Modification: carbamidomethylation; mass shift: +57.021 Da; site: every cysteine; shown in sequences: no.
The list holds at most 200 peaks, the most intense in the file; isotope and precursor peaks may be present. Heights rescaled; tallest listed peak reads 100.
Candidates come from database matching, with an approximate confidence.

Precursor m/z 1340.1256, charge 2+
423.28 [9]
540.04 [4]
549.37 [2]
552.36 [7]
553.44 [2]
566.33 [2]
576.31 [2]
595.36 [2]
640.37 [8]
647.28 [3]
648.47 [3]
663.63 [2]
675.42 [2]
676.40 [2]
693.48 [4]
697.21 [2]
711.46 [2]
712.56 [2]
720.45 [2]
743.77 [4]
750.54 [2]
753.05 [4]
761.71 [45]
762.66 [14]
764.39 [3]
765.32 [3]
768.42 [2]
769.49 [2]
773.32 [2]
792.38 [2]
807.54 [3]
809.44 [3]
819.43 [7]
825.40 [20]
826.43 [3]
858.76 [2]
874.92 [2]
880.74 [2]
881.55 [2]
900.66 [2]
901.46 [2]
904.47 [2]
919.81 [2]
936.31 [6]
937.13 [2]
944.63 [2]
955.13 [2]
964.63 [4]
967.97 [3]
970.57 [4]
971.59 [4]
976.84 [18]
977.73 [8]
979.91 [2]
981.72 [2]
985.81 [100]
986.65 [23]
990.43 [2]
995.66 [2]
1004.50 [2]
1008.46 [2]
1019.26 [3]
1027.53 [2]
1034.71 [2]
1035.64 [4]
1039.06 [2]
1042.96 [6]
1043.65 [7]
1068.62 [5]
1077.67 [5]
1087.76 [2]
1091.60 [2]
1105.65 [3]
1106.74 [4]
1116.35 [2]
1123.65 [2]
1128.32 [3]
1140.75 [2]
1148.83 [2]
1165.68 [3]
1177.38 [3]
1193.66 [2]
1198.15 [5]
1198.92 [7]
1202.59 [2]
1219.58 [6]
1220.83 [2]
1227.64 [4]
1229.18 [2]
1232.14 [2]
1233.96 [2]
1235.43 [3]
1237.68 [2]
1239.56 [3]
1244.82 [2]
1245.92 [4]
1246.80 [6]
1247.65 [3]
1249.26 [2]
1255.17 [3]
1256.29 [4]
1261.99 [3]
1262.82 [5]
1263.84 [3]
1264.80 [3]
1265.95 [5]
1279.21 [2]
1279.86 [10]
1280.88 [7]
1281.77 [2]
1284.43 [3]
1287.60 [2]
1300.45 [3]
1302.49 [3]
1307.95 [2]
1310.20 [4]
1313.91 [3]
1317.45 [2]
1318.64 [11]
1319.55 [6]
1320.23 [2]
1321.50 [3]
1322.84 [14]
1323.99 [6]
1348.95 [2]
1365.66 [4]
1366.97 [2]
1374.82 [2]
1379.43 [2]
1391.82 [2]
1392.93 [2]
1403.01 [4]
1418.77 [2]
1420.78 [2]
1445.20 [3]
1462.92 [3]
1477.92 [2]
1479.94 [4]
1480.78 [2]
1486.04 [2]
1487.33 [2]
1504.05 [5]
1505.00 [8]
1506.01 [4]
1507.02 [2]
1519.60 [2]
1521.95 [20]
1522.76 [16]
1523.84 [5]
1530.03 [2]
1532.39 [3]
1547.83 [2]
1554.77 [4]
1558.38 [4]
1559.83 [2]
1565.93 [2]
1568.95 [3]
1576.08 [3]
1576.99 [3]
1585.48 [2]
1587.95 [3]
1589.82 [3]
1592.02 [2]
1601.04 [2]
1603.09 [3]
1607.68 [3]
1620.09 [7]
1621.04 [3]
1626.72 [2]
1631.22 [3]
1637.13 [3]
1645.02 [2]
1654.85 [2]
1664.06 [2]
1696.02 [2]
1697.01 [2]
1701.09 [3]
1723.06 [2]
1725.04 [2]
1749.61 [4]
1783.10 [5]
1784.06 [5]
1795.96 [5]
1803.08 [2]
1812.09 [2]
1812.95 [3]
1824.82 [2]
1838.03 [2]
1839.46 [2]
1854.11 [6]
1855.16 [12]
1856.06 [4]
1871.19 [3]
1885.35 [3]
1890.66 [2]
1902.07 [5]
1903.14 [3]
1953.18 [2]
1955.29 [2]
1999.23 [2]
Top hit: AVNFYDVAYDLENALRGSEEFTR 99%
Chemical formula: C119H175N31O40
Theoretical neutral mass: 2678.2613 Da
Share of listed intensity explained: 36%
Cleavages seen: 10 of 22
Organism: Bacillus subtilis
Residues the ladder does not order: A1-D6, A8-Y9, L11-E12, A14-R16, S18-E19, F21-R23
What each peak is: y3 (423.28); y4 (552.36); y4 13C (553.44); y11^2+ (640.37); b6-NH3 (693.48); y13^2+ (761.71); y6 (768.42); y7-H2O (807.54); b7 (809.44); y7 (825.40); y7 13C (826.43); y8-NH3 (964.63); y17-H2O^2+ (976.84); y17^2+ (985.81); b9 (1043.65); y9-NH3 (1077.67); b10-H2O (1140.75); y10 (1165.68); y11 (1279.86); y11 13C (1280.88); y12-NH3 (1391.82); y13 (1521.95); y13 13C (1522.76); b16 (1855.16); b16 13C (1856.06)

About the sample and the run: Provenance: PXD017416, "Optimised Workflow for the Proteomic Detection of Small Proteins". Sample source (organism): Bacillus subtilis subsp. subtilis str. 168. Conditions of this sample: strain: 168 trp+; material: cells (intracellular proteins); extract: Arg-C digest; method: LTQ Orbitrap Elite, CID. The method of fragmentation was CID. MS2 resolution: low (0.5 m/z tolerance).